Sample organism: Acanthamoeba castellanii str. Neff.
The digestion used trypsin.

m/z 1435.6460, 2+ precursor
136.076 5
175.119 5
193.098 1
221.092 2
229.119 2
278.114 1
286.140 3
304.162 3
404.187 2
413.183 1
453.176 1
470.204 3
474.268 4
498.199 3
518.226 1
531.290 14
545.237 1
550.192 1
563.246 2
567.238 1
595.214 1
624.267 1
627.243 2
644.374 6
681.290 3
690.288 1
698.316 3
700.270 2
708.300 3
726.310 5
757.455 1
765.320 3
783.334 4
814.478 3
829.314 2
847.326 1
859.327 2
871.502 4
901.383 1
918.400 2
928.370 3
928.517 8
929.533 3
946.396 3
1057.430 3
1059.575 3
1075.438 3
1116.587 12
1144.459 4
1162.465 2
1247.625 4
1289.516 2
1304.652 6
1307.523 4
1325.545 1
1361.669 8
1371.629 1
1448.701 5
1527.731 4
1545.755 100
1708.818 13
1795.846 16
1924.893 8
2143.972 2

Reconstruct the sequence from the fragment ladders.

The precursor's neutral mass is 2869.277 Da, given m/z 1435.6460 and charge 2+.

y ladder as read from the C-terminus, with water plus a proton (19.018) as the base:
y1 175.119: +156.101 = R
y2 304.162: +129.043 = E
y4 474.268: +170.106 = perhaps A + V, or G + L/I (order unknown)
y5 531.290: +57.022 = G
y6 644.374: +113.084 = L/I
y7 757.455: +113.081 = L/I
y8 814.478: +57.023 = G
y9 871.502: +57.024 = G
y10 928.517: +57.015 = G
y12 1116.587: +188.070 = perhaps G + M, or S + T (order unknown)
y13 1247.625: +131.038 = M
y14 1304.652: +57.027 = G
y15 1361.669: +57.017 = G
y16 1448.701: +87.032 = S
y17 1545.755: +97.054 = P
y18 1708.818: +163.063 = Y
y19 1795.846: +87.028 = S
y20 1924.893: +129.047 = E
Step from the last y ion to MH+: 945.39 = an open gap

Stepping through the b ions from the N-terminus, beginning from a proton (1.007):
b2 229.119: +228.112 = perhaps D + L/I, or E + V, or M + P (order unknown)
b3 286.140: +57.021 = G
b ion 563.246: +277.106 = perhaps N + Y (order unknown)
b ion 726.310: +163.064 = Y
b ion 783.334: +57.024 = G
b ion 946.396: +163.062 = Y
b ion 1075.438: +129.042 = E
b ion 1162.465: +87.027 = S
b ion 1325.545: +163.080 = Y

Result: <gap 228.112>G<gap 277.106>YGYESYPSGGM<gap 188.070>GGGLLG<gap 170.106>ER, incomplete where a mass is shown. L = Leu or Ile.

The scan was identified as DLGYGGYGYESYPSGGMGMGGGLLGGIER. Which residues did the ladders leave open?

228.112 = DL (calculated 228.111)
277.106 = YGG (calculated 277.106)
188.070 = GM (calculated 188.062)
170.106 = GI (calculated 170.106)
Peptide mass: 2869.269 Da (calculated).

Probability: 99%
Peak annotations:
- Imm-Y, 136.076
- y1, 175.119
- GY-CO internal, 193.098
- GY internal, 221.092
- b2, 229.119
- GYG internal, 278.114
- b3, 286.140
- y2, 304.162
- y4, 474.268
- y5, 531.290
- b6-H2O, 545.237
- b6, 563.246
- y6, 644.374
- a7, 698.316
- b7-H2O, 708.300
- b7, 726.310
- y7, 757.455
- b8-H2O, 765.320
- b8, 783.334
- y8, 814.478
- y9, 871.502
- a9, 918.400
- y10, 928.517
- b9, 946.396
- b10-H2O, 1057.430
- b10, 1075.438
- y12, 1116.587
- b11-H2O, 1144.459
- b11, 1162.465
- y13, 1247.625
- y14, 1304.652
- b12-H2O, 1307.523
- b12, 1325.545
- y15, 1361.669
- y16, 1448.701
- y17-H2O, 1527.731
- y17, 1545.755
- y18, 1708.818
- y19, 1795.846
- y20, 1924.893